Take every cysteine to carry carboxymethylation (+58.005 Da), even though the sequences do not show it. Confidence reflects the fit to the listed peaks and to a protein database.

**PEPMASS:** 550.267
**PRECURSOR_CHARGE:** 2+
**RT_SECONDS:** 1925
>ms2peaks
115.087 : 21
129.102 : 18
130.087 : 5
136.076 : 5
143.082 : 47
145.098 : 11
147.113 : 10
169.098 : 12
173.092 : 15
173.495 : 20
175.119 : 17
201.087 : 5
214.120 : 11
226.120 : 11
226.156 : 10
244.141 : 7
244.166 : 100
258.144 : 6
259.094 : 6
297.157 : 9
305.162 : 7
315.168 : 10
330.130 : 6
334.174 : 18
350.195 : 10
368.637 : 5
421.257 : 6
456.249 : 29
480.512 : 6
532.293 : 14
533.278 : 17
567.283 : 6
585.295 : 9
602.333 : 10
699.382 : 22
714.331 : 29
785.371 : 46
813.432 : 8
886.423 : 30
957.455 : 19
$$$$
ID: AAATAEEPDPK
ID confidence: 0.99
Formula: C46H74N12O19
Explained intensity: 69%
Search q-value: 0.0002
Protein: Nucleosome assembly protein 1-like 4 (NAP1L4, Q99733)
Organism: Homo sapiens
Observed mass: 1098.519 Da
Order not fixed by the main ion series: P8-D9
Peak assignments: 115.087 = a2 | 129.102 = y1-H2O | 130.087 = y1-NH3 | 143.082 = b2 | 145.098 = internal AT-CO | 147.113 = y1 | 173.092 = internal AT | 201.087 = internal AE | 214.120 = b3 | 226.156 = y2-H2O | 244.166 = y2 | 259.094 = internal EE | 297.157 = b4-H2O | 315.168 = b4 | 330.130 = internal AEE | 456.249 = y4 | 567.283 = y5-H2O | 585.295 = y5 | 714.331 = y6 | 785.371 = y7 | 886.423 = y8 | 957.455 = y9

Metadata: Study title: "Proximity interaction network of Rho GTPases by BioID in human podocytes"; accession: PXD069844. The sample is from Homo sapiens. Experimental condition: material: immortalized podocytes, streptavidin pulldown; treatment: BioID bait Rac1; genotype: wild type. Digest: trypsin. Tandem mass spectra were obtained on Orbitrap Fusion.